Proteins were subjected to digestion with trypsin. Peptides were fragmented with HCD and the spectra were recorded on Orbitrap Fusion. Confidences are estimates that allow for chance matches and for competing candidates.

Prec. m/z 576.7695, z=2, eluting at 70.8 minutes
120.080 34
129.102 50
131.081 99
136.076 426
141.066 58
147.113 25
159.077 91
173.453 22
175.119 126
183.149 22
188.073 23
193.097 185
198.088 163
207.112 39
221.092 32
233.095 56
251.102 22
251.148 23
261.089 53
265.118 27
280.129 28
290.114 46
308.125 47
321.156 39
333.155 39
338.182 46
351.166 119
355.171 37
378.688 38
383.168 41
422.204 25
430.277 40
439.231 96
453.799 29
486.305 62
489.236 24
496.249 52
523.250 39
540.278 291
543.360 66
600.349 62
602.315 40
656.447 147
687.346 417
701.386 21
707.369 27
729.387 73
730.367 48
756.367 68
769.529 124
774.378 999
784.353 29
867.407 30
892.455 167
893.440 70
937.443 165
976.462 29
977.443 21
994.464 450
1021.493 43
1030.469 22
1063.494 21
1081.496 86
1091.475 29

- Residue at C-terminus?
  R, that is, arginine.

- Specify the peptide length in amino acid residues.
  It has 9 residues.

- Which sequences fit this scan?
  MEYENPITR, 0.99

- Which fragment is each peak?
  y1 (175.119) | y4 (486.305) | y5 (600.349) | y6 (729.387) | y7 (892.455) | y8 (1021.493) | b2 (261.089) | a2 (233.095) | Y immonium (136.076)

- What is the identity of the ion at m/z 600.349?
  Peak m/z 600.349 -> y5: the last 5 residues (NPITR), charge 1+.

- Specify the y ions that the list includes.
  y1, y4, y5, y6, y7 and y8.